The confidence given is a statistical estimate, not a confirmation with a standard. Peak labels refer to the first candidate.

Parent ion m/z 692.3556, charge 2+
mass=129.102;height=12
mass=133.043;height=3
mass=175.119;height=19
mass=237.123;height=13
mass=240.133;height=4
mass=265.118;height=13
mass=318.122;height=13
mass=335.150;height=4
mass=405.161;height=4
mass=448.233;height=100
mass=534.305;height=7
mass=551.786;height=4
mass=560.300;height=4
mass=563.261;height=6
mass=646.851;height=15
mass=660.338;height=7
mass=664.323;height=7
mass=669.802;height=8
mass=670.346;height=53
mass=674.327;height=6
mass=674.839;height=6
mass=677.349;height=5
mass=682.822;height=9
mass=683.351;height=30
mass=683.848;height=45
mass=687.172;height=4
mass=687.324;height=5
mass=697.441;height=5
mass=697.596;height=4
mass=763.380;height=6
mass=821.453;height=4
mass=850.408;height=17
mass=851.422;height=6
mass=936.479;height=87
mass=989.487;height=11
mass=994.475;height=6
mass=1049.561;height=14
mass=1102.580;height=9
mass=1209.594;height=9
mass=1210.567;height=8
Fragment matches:
175.119 y1 +R
335.150 y2 +C[+57.0215]
448.233 y3 +I
563.261 y4 +D
763.380 y6 +SL
850.408 y7 +S
560.300 y9²⁺ +IR
265.118 b2 +TY
534.305 b4 +IR
821.453 b7 +SSL
936.479 b8 +D
1049.561 b9 +I
1209.594 b10 +C[+57.0215]
318.122 y2-NH3
989.487 y8-NH3
551.786 y9-NH3²⁺
237.123 a2
683.351 precursor-H2O²⁺
683.848 precursor-NH3²⁺
133.043 C(cam) immonium
Best hit: TYIRSSLDIC[+57.0215]R
Confidence in the match: 0.99
Close rivals: none
Mods: carbamidomethylation on C10; Molecular formula: C58H98N18O19S; Matched intensity: 70%; Precursor neutral mass: 1382.697 Da; Order not shown by the fragments: T1-Y2, I3-R4, S6-L7

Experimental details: Sample conditions: run type: standard. The fragmentation method was HCD. The sample consists of synthetic peptides.